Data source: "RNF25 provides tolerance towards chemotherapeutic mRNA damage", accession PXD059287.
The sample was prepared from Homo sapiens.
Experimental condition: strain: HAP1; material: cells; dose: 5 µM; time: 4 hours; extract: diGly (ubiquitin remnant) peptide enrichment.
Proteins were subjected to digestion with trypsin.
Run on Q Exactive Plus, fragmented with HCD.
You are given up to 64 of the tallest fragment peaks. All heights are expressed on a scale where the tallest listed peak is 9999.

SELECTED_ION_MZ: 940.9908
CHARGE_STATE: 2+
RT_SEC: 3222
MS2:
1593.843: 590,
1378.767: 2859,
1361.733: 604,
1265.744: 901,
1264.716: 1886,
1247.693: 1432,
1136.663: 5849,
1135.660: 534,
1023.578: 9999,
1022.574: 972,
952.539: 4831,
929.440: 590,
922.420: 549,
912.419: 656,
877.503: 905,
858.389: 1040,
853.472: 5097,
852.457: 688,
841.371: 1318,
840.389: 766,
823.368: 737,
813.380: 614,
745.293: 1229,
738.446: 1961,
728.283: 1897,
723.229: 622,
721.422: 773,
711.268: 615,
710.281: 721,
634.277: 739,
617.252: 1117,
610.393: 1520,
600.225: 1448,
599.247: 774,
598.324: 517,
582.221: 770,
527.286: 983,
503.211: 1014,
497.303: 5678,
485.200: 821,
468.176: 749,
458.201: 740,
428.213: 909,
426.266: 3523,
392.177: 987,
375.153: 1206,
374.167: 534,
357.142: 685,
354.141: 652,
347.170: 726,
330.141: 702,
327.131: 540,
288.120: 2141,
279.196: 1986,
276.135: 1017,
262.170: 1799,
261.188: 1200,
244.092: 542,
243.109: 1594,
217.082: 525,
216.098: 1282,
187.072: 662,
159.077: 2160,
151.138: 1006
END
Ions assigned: 151.138 (y1 +K[Label:2H(4)]) | 279.196 (y2 +Q) | 426.266 (y3 +F) | 497.303 (y4 +A) | 610.393 (y5 +I) | 738.446 (y6 +Q) | 853.472 (y7 +D) | 952.539 (y8 +V) | 1023.578 (y9 +A) | 1136.663 (y10 +L) | 1264.716 (y11 +Q) | 1378.767 (y12 +N) | 1593.843 (y14 +SQ) | 159.077 (b2 +TG) | 288.120 (b3 +E) | 375.153 (b4 +S) | 503.211 (b5 +Q) | 617.252 (b6 +N) | 858.389 (b8 +QL) | 929.440 (b9 +A) | 261.188 (y2-H2O) | 262.170 (y2-NH3) | 721.422 (y6-NH3) | 1247.693 (y11-NH3) | 1361.733 (y12-NH3) | 357.142 (b4-H2O) | 485.200 (b5-H2O) | 599.247 (b6-H2O) | 600.225 (b6-NH3) | 728.283 (b7-NH3) | 840.389 (b8-H2O) | 841.371 (b8-NH3) | 187.072 (internal GE) | 216.098 (internal SQ) | 217.082 (internal ES) | 243.109 (internal QN) | 244.092 (internal DQ) | 276.135 (internal FQ) | 330.141 (internal SQN) | 347.170 (internal AFQ) | 428.213 (internal DQIA) | 458.201 (internal SQNQ)
Peptide matches: {"TGESQNQLAVDQIAFQK[Label:2H(4)]": "99%"}
Chemical formula: C80H125[2H]4N23O29
Monoisotopic mass: 1879.9578 Da
Mass error: +4.9 ppm
Cleavages seen: 15 of 16
From protein: Fanconi anemia group D2 protein (FANCD2, Q9BXW9)
Species: Homo sapiens